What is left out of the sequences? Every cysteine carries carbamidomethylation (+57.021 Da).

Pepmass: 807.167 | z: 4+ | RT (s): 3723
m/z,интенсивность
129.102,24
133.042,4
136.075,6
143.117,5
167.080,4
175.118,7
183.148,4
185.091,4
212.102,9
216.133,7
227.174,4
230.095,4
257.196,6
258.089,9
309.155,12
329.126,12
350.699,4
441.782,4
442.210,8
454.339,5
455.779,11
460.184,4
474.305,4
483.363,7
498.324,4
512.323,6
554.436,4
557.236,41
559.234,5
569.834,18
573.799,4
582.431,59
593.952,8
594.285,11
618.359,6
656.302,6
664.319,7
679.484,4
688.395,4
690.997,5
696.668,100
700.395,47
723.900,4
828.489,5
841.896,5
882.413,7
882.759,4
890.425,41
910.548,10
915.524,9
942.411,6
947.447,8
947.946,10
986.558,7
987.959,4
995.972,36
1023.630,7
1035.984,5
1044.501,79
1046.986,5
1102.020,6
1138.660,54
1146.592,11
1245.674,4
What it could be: {"KKLLVPCALDPPNPNCYVCASKPEVTVR": "confident, 99%"}
Calculated monoisotopic mass: 3224.6508 Da
Explained intensity: 91%
Neutral mass: 3224.639 Da
Fragment ions: y18(3+) (696.668) | y18(2+) (1044.501) | b5 (582.431) | b10 (1138.660) | y6 (700.395) | internal PCALD (557.236) | y15(2+) (890.425) | y17(2+) (995.972) | b2(2+) (129.102) | b10(2+) (569.834) | internal PPN (309.155) | internal PCA (329.126) | b8(2+) (455.779) | y15(3+) isotope (594.285) | y10 (1146.592) | y16(2+) isotope (947.946) | b8 (910.548) | internal PC (258.089) | internal PN (212.102) | y8 (915.524) | y15(3+) (593.952) | internal PCAL (442.210) | y16(2+) (947.447) | b9 (1023.630) | y1 (175.118) | y9 (986.558) | internal SK (216.133) | b4 (483.363) | y17(3+) (664.319) | imm(Y) (136.075) | y19(2+) (1102.020) | b9(2+) (512.323) | b11(2+) (618.359) | b2 (257.196) | internal KLLV (454.339) | y7 (828.489) | y18-NH3(2+) (1035.984) | y14(2+) (841.896) | internal PC-CO (230.095) | a5 (554.436) | imm(C(cam)) (133.042) | internal LL (227.174) | y10(2+) (573.799) | b13(2+) (723.900) | y6(2+) (350.699) | internal CALD (460.184) | b6 (679.484) | y4 (474.305)

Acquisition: Species sampled: Homo sapiens. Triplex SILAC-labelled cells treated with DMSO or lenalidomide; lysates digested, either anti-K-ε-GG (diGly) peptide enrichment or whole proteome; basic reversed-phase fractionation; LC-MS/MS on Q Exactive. Experimental condition: extract: whole proteome; method: triplex SILAC (light/medium/heavy), basic reversed-phase fractionation, Q Exactive; silac mix: light lenalidomide 1 uM, medium lenalidomide 10 uM, heavy DMSO; fraction: 18. Protease: trypsin. Fragmentation by HCD.